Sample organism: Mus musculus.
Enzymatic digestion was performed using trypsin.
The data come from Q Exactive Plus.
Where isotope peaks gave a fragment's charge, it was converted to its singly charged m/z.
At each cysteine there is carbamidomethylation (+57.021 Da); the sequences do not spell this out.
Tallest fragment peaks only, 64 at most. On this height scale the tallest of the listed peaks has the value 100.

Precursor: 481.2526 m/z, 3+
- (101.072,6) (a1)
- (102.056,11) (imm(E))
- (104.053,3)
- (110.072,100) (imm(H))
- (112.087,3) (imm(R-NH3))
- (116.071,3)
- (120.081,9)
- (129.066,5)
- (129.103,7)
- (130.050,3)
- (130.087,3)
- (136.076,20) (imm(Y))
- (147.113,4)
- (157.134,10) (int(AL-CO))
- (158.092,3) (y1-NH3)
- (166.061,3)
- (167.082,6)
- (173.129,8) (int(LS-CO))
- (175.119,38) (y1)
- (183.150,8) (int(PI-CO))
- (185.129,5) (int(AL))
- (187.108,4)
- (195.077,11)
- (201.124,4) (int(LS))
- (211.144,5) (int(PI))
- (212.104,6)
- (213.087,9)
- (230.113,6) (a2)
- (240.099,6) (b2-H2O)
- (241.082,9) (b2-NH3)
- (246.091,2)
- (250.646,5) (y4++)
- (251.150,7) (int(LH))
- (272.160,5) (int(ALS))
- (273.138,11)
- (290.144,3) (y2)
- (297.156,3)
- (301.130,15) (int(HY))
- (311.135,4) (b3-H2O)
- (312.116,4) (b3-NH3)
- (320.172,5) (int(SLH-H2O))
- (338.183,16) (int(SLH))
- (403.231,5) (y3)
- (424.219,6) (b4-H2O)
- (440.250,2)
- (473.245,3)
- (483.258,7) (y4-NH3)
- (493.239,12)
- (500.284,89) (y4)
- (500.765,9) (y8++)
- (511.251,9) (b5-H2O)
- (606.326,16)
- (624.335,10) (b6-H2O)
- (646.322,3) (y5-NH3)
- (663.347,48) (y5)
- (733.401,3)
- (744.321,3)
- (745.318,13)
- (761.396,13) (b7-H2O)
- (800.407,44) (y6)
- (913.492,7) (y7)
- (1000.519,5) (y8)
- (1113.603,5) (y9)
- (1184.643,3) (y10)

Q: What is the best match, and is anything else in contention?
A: QEALSLHYPIDR
How sure: 99%

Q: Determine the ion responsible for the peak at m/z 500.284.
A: The peak at m/z 500.284 is the ion y4, which here means the last 4 residues (PIDR), charge 1+.

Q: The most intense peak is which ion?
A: The annotation at m/z 110.072 is imm(H), which stands for the immonium ion of histidine.